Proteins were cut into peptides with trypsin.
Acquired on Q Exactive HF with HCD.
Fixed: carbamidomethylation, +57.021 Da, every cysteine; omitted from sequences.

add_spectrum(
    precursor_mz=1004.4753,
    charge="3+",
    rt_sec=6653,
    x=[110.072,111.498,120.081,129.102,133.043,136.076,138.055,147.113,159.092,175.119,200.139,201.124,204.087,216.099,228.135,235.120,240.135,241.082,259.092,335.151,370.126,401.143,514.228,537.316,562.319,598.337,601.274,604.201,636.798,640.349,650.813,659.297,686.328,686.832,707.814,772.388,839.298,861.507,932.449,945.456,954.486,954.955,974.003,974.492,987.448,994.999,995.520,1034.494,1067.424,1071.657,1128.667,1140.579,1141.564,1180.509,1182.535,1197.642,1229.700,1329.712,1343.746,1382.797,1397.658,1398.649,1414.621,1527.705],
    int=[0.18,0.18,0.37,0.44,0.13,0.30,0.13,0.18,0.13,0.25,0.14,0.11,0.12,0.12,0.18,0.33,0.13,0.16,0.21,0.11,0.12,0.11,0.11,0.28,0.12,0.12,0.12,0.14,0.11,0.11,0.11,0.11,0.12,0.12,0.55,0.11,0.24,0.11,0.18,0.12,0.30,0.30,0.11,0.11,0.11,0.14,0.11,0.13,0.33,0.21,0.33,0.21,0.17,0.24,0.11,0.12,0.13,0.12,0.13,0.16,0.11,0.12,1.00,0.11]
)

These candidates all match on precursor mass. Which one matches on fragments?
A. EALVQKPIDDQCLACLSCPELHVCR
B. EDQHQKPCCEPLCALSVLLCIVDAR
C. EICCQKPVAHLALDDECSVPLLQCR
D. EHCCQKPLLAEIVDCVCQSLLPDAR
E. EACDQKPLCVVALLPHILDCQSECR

EACDQKPLCVVALLPHILDCQSECR, labeled E. A count of matched b and y ions gives 3 for A, 2 for B, 2 for C, 1 for D and 13 for E.

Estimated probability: 0.99
Matched peaks: y11 1414.621 | y11²⁺ 707.814 | y8 1067.424 | y1 175.119 | y9 1180.509 | y19²⁺ 1140.579 | imm(H) 110.072 | b5 604.201 | imm(C(cam)) 133.043 | b12²⁺ isotope 686.832 | b10²⁺ 601.274 | b12²⁺ 686.328 | y23-NH3²⁺ 1397.658 | int PLCVVA 640.349 | b11²⁺ 650.813 | y2 335.151 | y10²⁺ 659.297 | y12 1527.705